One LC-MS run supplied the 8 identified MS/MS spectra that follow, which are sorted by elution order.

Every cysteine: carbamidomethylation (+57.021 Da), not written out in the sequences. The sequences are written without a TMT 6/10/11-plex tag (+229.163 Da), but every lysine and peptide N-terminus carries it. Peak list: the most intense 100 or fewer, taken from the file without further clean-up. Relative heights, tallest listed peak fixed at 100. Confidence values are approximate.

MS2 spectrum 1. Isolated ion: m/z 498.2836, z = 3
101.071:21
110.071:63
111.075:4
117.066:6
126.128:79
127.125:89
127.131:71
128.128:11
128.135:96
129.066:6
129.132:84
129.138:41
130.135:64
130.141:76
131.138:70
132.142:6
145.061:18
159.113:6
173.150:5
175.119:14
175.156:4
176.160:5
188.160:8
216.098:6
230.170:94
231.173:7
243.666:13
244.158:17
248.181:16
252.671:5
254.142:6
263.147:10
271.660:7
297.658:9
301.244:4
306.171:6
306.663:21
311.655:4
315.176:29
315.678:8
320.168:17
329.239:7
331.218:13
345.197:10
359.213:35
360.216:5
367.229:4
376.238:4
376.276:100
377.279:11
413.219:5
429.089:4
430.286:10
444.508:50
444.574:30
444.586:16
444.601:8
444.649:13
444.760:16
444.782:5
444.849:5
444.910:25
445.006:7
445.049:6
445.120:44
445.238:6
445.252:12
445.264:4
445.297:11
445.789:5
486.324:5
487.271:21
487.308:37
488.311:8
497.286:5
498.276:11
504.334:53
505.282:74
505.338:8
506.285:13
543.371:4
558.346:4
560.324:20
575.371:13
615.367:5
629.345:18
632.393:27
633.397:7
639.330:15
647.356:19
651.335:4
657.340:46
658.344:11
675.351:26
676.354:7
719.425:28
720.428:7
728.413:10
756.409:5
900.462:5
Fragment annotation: 376.28 is y1; 504.33 is y2; 252.67 is y2²⁺; 575.37 is y3; 632.39 is y4; 719.43 is y5; 359.21 is b1; 487.27 is b2; 675.35 is b4; 486.32 is y2-H2O; 487.31 is y2-NH3; 244.16 is y2-NH3²⁺; 558.35 is y3-NH3; 615.37 is y4-NH3; 657.34 is b4-H2O; 756.41 is b5-H2O; 900.46 is b7-H2O; 331.22 is a1; 560.32 is a3; 647.36 is a4; 216.10 is int SGA; 101.07 is imm(Q); 230.17 is cleaved tag; 126.13 is tag reporter; 127.13 is tag reporter; 127.13 is tag reporter; 128.13 is tag reporter; 128.14 is tag reporter; 129.13 is tag reporter; 129.14 is tag reporter; 130.14 is tag reporter; 130.14 is tag reporter; 131.14 is tag reporter; 132.14 is tag reporter isotope; 231.17 is cleaved tag isotope; 360.22 is b1 isotope; 377.28 is y1 isotope; 488.31 is y2-NH3 isotope; 505.34 is y2 isotope; 633.40 is y4 isotope; 658.34 is b4-H2O isotope; 676.35 is b4 isotope; 720.43 is y5 isotope
Top hit: EQTSVSGAQK
Match confidence: high, 99%
Lower-ranked matches: nothing close
PTMs: only the fixed ones
Error: -0.6 ppm
Intensity explained: 65%
From protein: Semenogelin-1 (SEMG1, P04279)
Order taken from the database: T3-S4

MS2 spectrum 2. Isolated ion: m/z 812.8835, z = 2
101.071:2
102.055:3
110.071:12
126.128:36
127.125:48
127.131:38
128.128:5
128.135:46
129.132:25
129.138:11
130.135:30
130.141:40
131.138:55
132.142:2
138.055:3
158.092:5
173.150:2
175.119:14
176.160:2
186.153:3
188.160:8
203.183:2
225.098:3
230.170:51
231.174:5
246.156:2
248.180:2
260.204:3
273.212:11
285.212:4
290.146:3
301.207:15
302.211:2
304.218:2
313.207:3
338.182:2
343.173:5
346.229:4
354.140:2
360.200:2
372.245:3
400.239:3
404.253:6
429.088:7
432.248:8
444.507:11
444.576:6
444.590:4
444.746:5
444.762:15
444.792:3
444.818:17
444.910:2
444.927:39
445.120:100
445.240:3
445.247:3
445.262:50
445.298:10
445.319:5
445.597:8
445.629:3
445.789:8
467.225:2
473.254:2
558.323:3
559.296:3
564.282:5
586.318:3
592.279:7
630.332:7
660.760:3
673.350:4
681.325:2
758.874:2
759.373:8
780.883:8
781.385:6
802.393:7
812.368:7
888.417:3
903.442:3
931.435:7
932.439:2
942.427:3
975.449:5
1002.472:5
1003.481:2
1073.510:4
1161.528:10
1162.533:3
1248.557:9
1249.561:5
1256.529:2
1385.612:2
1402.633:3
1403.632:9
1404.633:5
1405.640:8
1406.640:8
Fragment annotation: 175.12 is y1; 246.16 is y2; 360.20 is y3; 559.30 is y5; 630.33 is y6; 759.37 is y7; 888.42 is y8; 975.45 is y9; 1161.53 is y10; 1248.56 is y11; 158.09 is y1-NH3; 343.17 is y3-NH3; 400.24 is b2-CH4SO; 586.32 is b3-CH4SO; 673.35 is b4-CH4SO; 802.39 is b5-CH4SO; 931.44 is b6-CH4SO; 1002.47 is b7-CH4SO; 1073.51 is b8-CH4SO; 780.88 is prec-CH4SO²⁺; 101.07 is imm(Q); 102.06 is imm(E); 230.17 is cleaved tag; 126.13 is tag reporter; 127.13 is tag reporter; 127.13 is tag reporter; 128.13 is tag reporter; 128.14 is tag reporter; 129.13 is tag reporter; 129.14 is tag reporter; 130.14 is tag reporter; 130.14 is tag reporter; 131.14 is tag reporter; 132.14 is tag reporter isotope; 231.17 is cleaved tag isotope; 781.39 is prec-CH4SO²⁺ isotope; 932.44 is b6-CH4SO isotope; 1003.48 is b7-CH4SO isotope; 1162.53 is y10 isotope; 1249.56 is y11 isotope
Top hit: M(ox)SWSEEAAQNAR
Match confidence: fairly high, 90%
Lower-ranked matches: nothing close
PTMs: oxidation on M1
Error: +0.6 ppm
Intensity explained: 52%
From protein: Cysteine-rich secretory protein 1 (CRISP1, P54107)
Order taken from the database: A8-Q9

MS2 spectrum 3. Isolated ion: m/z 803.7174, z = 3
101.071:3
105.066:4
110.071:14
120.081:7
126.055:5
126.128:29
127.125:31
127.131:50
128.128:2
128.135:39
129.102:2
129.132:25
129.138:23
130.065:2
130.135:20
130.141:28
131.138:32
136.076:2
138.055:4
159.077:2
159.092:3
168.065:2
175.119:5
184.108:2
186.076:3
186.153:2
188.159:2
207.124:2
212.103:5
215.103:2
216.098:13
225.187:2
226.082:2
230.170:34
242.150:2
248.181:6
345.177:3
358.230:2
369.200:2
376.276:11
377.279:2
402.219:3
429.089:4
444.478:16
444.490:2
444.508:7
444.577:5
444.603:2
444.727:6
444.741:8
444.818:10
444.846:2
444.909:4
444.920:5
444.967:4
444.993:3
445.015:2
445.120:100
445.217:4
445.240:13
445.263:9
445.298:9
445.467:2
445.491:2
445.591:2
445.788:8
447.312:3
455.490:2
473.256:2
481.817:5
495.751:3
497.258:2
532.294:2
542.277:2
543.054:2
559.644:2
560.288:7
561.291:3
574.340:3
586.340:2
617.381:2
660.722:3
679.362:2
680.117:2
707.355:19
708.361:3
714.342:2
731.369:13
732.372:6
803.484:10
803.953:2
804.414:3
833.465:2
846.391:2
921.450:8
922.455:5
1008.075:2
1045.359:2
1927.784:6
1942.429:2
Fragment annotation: 175.12 is y1; 369.20 is y3; 497.26 is y4; 731.37 is y6; 846.39 is y7; 402.22 is b2; 560.29 is b4; 707.36 is b5; 921.45 is b7; 714.34 is y6-NH3; 542.28 is b4-H2O; 532.29 is a4; 679.36 is a5; 101.07 is imm(Q); 110.07 is imm(H); 120.08 is imm(F); 230.17 is cleaved tag; 126.13 is tag reporter; 127.13 is tag reporter; 127.13 is tag reporter; 128.13 is tag reporter; 128.14 is tag reporter; 129.13 is tag reporter; 129.14 is tag reporter; 130.14 is tag reporter; 130.14 is tag reporter; 131.14 is tag reporter; 561.29 is b4 isotope; 708.36 is b5 isotope; 732.37 is y6 isotope; 922.46 is b7 isotope
Top hit: GDGTFVDAAASAGVDDPHQHGR
Match confidence: fairly high, 90%
Lower-ranked matches: nothing close
PTMs: only the fixed ones
Error: -0.2 ppm
Intensity explained: 53%
From protein: Cartilage acidic protein 1 (CRTAC1, Q9NQ79)
Order taken from the database: G1-D2, G3-T4, V6-D7, A8-D15, P17-H18, H20-G21

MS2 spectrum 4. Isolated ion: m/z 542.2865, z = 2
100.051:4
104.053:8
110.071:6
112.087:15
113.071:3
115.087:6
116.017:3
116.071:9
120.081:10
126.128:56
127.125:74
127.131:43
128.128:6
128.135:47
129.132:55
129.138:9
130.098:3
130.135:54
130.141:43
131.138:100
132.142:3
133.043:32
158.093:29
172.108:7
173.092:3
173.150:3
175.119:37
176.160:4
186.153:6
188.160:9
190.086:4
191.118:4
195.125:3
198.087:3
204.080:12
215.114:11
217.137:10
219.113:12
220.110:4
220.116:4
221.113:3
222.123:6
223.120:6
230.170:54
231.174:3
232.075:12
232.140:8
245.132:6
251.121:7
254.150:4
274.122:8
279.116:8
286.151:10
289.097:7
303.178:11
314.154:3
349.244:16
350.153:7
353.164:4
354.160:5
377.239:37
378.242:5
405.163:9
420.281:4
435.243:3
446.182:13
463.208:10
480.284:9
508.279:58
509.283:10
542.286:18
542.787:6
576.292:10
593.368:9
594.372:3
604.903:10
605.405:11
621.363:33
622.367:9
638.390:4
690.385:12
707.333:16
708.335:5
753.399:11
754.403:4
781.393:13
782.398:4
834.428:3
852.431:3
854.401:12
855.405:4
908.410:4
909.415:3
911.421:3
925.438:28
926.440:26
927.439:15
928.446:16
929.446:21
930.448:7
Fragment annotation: 175.12 is y1; 232.14 is y2; 303.18 is y3; 463.21 is y4; 576.29 is y5; 707.33 is y6; 377.24 is b1; 508.28 is b2; 621.36 is b3; 781.39 is b4; 852.43 is b5; 158.09 is y1-NH3; 215.11 is y2-NH3; 286.15 is y3-NH3; 446.18 is y4-NH3; 834.43 is b5-H2O; 349.24 is a1; 480.28 is a2; 593.37 is a3; 753.40 is a4; 542.29 is prec²⁺; 204.08 is int CA-CO; 217.14 is int ML-CO; 232.08 is int CA; 245.13 is int ML; 274.12 is int LC; 289.10 is int CAG; 405.16 is int MLC; 104.05 is imm(M); 112.09 is imm(R-NH3); 120.08 is imm(F); 133.04 is imm(C(cam)); 230.17 is cleaved tag; 126.13 is tag reporter; 127.13 is tag reporter; 127.13 is tag reporter; 128.13 is tag reporter; 128.14 is tag reporter; 129.13 is tag reporter; 129.14 is tag reporter; 130.14 is tag reporter; 130.14 is tag reporter; 131.14 is tag reporter; 132.14 is tag reporter isotope; 231.17 is cleaved tag isotope; 378.24 is b1 isotope; 509.28 is b2 isotope; 542.79 is prec²⁺ isotope; 594.37 is a3 isotope; 622.37 is b3 isotope; 708.34 is y6 isotope; 754.40 is a4 isotope; 782.40 is b4 isotope
Top hit: FMLCAGR
Match confidence: high, 99%
Lower-ranked matches: nothing close
PTMs: only the fixed ones
Error: +1.5 ppm
Intensity explained: 76%
From protein: Prostate-specific antigen (KLK3, P07288)
Order taken from the database: none

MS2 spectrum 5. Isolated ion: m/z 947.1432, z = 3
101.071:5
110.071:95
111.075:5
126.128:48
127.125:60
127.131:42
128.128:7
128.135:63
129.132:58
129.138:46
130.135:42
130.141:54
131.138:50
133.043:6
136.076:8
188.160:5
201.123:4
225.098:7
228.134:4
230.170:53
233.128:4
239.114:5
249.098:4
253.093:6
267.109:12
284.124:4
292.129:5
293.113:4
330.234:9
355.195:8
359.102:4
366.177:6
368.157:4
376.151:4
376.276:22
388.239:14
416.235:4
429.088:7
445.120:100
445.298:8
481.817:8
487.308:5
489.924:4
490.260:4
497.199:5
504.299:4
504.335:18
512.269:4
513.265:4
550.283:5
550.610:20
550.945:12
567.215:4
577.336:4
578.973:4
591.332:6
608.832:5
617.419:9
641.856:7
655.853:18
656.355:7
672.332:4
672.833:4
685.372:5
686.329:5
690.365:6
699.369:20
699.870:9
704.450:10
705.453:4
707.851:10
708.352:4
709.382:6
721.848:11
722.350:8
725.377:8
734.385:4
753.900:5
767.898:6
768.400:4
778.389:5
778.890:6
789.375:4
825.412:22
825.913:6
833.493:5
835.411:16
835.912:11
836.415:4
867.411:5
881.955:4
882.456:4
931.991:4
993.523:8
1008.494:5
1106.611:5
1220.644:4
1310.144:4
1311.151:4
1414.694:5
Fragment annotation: 376.28 is y1; 504.34 is y2; 617.42 is y3; 704.45 is y4; 833.49 is y5; 993.52 is y6; 1106.61 is y7; 1220.64 is y8; 416.24 is b2; 867.41 is b14²⁺; 487.31 is y2-NH3; 789.38 is b5-NH3; 388.24 is a2; 101.07 is imm(Q); 133.04 is imm(C(cam)); 230.17 is cleaved tag; 126.13 is tag reporter; 127.13 is tag reporter; 127.13 is tag reporter; 128.13 is tag reporter; 128.14 is tag reporter; 129.13 is tag reporter; 129.14 is tag reporter; 130.14 is tag reporter; 130.14 is tag reporter; 131.14 is tag reporter; 705.45 is y4 isotope
Top hit: GEM(ox)SRPGEVCSALNLCESLQK
Match confidence: fairly high, 90%
Lower-ranked matches: nothing close
PTMs: oxidation on M3
Error: -0.1 ppm
Intensity explained: 49%
From protein: Prosaposin (PSAP, P07602)
Order taken from the database: G1-E2, M3-L13

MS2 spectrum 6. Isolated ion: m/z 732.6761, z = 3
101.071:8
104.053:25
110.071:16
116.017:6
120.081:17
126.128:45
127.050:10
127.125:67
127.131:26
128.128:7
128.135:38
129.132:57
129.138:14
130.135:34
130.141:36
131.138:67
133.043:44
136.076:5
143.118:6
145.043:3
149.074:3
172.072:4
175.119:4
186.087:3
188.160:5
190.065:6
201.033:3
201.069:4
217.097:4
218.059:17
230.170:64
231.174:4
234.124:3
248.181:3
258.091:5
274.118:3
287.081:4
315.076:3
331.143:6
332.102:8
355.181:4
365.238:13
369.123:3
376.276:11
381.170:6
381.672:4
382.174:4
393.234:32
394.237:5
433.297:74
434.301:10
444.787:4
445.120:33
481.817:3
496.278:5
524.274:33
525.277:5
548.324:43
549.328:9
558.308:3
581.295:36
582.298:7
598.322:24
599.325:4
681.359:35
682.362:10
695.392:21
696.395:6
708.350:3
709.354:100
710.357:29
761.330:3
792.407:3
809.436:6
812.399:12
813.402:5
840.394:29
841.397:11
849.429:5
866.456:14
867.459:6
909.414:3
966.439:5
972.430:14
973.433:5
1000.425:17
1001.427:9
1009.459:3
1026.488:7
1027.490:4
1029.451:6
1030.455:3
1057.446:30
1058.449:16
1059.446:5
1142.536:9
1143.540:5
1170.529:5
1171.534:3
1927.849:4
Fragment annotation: 376.28 is y1; 433.30 is y2; 548.32 is y3; 695.39 is y4; 809.44 is y5; 866.46 is y6; 1026.49 is y7; 393.23 is b1; 524.27 is b2; 581.30 is b3; 709.35 is b4; 840.39 is b5; 1000.43 is b6; 1057.45 is b7; 1170.53 is b8; 792.41 is y5-NH3; 849.43 is y6-NH3; 1009.46 is y7-NH3; 365.24 is a1; 496.28 is a2; 681.36 is a4; 812.40 is a5; 972.43 is a6; 1029.45 is a7; 1142.54 is a8; 172.07 is int GN; 186.09 is int GQ; 190.07 is int CG-CO; 218.06 is int CG; 331.14 is int CGL; 332.10 is int CGN; 101.07 is imm(Q); 104.05 is imm(M); 120.08 is imm(F); 133.04 is imm(C(cam)); 136.08 is imm(Y); 230.17 is cleaved tag; 126.13 is tag reporter; 127.13 is tag reporter; 127.13 is tag reporter; 128.13 is tag reporter; 128.14 is tag reporter; 129.13 is tag reporter; 129.14 is tag reporter; 130.14 is tag reporter; 130.14 is tag reporter; 131.14 is tag reporter; 231.17 is cleaved tag isotope; 394.24 is b1 isotope; 434.30 is y2 isotope; 525.28 is b2 isotope; 549.33 is y3 isotope; 582.30 is b3 isotope; 682.36 is a4 isotope; 696.40 is y4 isotope; 710.36 is b4 isotope; 813.40 is a5 isotope; 841.40 is b5 isotope; 867.46 is y6 isotope; 973.43 is a6 isotope; 1001.43 is b6 isotope; 1027.49 is y7 isotope; 1030.46 is a7 isotope; 1058.45 is b7 isotope; 1059.45 is b7 2nd isotope; 1143.54 is a8 isotope; 1171.53 is b8 isotope
Top hit: YMGQMCGLCGNFDGK
Match confidence: high, 99%
Lower-ranked matches: nothing close
PTMs: only the fixed ones
Error: +1.2 ppm
Intensity explained: 87%
From protein: Mucin-6 (MUC6, Q6W4X9)
Order taken from the database: none

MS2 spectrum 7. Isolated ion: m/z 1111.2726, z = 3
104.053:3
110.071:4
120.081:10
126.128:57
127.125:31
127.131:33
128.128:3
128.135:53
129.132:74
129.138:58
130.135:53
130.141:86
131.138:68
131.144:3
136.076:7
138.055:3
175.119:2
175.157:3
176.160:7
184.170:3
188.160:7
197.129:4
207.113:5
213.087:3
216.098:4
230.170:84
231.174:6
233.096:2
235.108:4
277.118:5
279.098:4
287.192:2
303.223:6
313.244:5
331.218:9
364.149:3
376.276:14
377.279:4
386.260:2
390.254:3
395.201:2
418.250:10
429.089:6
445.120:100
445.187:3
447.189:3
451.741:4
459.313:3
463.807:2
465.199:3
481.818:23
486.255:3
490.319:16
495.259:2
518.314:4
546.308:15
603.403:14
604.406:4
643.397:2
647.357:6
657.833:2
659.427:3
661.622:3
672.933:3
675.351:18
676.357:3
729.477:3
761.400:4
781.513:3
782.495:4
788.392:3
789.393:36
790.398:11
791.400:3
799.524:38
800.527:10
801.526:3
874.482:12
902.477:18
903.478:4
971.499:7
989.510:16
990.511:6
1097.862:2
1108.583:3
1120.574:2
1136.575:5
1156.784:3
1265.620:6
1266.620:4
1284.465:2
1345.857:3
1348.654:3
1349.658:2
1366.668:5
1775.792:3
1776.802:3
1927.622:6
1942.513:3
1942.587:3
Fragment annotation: 376.28 is y1; 490.32 is y2; 603.40 is y3; 799.52 is y5; 1156.78 is y6; 672.93 is y8²⁺; 729.48 is y9²⁺; 331.22 is b1; 418.25 is b2; 546.31 is b3; 675.35 is b4; 789.39 is b5; 902.48 is b6; 989.51 is b7; 1136.58 is b8; 1265.62 is b9; 1366.67 is b10; 1775.79 is b13; 782.50 is y5-NH3; 971.50 is b7-H2O; 1348.65 is b10-H2O; 303.22 is a1; 390.25 is a2; 518.31 is a3; 647.36 is a4; 761.40 is a5; 874.48 is a6; 1108.58 is a8; 197.13 is int PV; 207.11 is int SF-CO; 216.10 is int SQ; 233.10 is int TM; 235.11 is int SF; 277.12 is int FE; 279.10 is int YD; 364.15 is int SFE; 459.31 is int TK; 465.20 is int SFET; 643.40 is int STKP; 659.43 is int LSTK; 104.05 is imm(M); 120.08 is imm(F); 136.08 is imm(Y); 230.17 is cleaved tag; 126.13 is tag reporter; 127.13 is tag reporter; 127.13 is tag reporter; 128.13 is tag reporter; 128.14 is tag reporter; 129.13 is tag reporter; 129.14 is tag reporter; 130.14 is tag reporter; 130.14 is tag reporter; 131.14 is tag reporter; 131.14 is tag reporter; 231.17 is cleaved tag isotope; 377.28 is y1 isotope; 604.41 is y3 isotope; 676.36 is b4 isotope; 790.40 is b5 isotope; 791.40 is b5 2nd isotope; 800.53 is y5 isotope; 801.53 is y5 2nd isotope; 903.48 is b6 isotope; 990.51 is b7 isotope; 1266.62 is b9 isotope; 1349.66 is b10-H2O isotope; 1776.80 is b13 isotope
Top hit: TSQENISFETMYDVLSTKPVLNK
Match confidence: high, 99%
Lower-ranked matches: nothing close
PTMs: only the fixed ones
Error: -0.9 ppm
Intensity explained: 82%
From protein: Acid ceramidase (ASAH1, Q13510)
Order taken from the database: M11-D13, S16-T17, P19-V20

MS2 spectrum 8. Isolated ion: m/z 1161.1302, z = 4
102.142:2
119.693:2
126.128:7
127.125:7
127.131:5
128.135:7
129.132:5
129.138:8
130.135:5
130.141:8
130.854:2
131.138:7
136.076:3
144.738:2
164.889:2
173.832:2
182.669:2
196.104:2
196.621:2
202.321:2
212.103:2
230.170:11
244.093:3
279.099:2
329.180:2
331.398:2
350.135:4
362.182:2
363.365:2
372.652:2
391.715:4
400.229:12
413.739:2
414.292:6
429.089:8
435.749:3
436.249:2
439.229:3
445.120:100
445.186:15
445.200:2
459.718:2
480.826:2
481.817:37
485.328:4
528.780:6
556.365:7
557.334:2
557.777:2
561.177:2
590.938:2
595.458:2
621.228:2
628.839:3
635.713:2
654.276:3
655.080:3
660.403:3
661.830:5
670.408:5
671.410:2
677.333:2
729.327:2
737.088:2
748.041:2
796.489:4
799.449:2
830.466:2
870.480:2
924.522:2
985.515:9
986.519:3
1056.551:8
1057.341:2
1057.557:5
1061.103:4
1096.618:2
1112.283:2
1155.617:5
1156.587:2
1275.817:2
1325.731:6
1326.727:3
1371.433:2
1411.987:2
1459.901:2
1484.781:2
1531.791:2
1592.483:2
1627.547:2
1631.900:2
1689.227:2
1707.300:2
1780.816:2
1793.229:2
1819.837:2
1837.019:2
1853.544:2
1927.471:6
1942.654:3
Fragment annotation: 830.47 is y5; 1325.73 is y10; 1061.10 is y15²⁺; 1096.62 is y16²⁺; 414.29 is b2; 485.33 is b3; 556.37 is b4; 670.41 is b5; 799.45 is b6; 870.48 is b7; 985.52 is b8; 1056.55 is b9; 1155.62 is b10; 1484.78 is b13; 136.08 is imm(Y); 230.17 is cleaved tag; 126.13 is tag reporter; 127.13 is tag reporter; 127.13 is tag reporter; 128.14 is tag reporter; 129.13 is tag reporter; 129.14 is tag reporter; 130.14 is tag reporter; 130.14 is tag reporter; 131.14 is tag reporter; 671.41 is b5 isotope; 986.52 is b8 isotope; 1057.56 is b9 isotope; 1326.73 is y10 isotope
Top hit: AIAANEADAVTLDAGLVYDAYLAPNNLKPVVAEFYGSK
Match confidence: fairly high, 90%
Lower-ranked matches: nothing close
PTMs: only the fixed ones
Error: -1.5 ppm
Intensity explained: 31%
From protein: Serotransferrin (TF, P02787)
Order taken from the database: A1-I2, T11-D13, A14-L22, P24-K28, P29-E33, F34-K38

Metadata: The sample comes from Homo sapiens. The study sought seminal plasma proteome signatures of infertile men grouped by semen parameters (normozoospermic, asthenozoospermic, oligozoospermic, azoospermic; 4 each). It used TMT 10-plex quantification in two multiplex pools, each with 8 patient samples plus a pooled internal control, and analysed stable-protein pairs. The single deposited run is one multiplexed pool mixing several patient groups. Sample conditions: material: seminal plasma. Peptides were produced with trypsin as the protease. Instrument and fragmentation method: LTQ Orbitrap Velos, HCD.